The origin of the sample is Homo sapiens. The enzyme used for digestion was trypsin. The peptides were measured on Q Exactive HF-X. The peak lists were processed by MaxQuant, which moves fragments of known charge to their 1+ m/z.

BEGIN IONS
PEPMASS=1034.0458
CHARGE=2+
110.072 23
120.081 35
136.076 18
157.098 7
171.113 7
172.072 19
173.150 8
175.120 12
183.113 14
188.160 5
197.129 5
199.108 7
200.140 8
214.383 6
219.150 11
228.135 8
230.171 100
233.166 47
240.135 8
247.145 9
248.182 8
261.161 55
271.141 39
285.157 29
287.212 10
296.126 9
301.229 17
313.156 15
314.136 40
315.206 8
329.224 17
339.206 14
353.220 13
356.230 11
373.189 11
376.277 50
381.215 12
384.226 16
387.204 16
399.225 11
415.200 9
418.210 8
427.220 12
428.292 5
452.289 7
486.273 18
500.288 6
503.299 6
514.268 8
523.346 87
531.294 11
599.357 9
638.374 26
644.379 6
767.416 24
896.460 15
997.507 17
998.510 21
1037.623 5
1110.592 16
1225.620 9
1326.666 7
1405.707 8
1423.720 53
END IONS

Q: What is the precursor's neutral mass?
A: With 1.00728 as the proton mass, (m/z − 1.00728) × 2 = 2066.077 Da.

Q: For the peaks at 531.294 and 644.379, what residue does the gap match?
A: Here the gap is 113.085, a match for leucine or isoleucine (L/I) with its residue mass of 113.084.

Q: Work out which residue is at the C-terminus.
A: Lysine, written K.

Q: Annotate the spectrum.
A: 376.28 y1, 523.35 y2, 638.37 y3, 767.42 y4, 896.46 y5, 997.51 y6, 1110.59 y7, 1225.62 y8, 1326.67 y9, 1423.72 y10, 261.16 b2, 531.29 b5, 644.38 b6, 1405.71 y10-H2O, 514.27 b5-NH3, 233.17 a2, 503.30 a5, 157.10 int. VG, 171.11 int. PT-CO, 172.07 int. GN, 199.11 int. PT, 200.14 int. NL-CO, 219.15 int. FV-CO, 228.14 int. NL, 247.15 int. FV, 271.14 int. VGN, 285.16 int. GNL, 296.13 int. PTD-H2O, 314.14 int. PTD, 384.23 int. VGNL, 418.21 int. FVGN, 427.22 int. LPTD, 120.08 Imm-F, 230.17 cleaved tag, 998.51 y6 M+1

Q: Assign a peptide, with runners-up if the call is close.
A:
#1 LFVGNLPTDITEEDFK[TMT6plex], 99%

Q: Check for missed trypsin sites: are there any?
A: Zero.

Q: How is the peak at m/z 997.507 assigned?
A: You are looking at y6 at m/z 997.507, which corresponds to the last 6 residues (TEEDFK), charge 1+.

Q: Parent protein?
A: Paraspeckle component 1 (PSPC1, Q8WXF1), residues 84 to 99.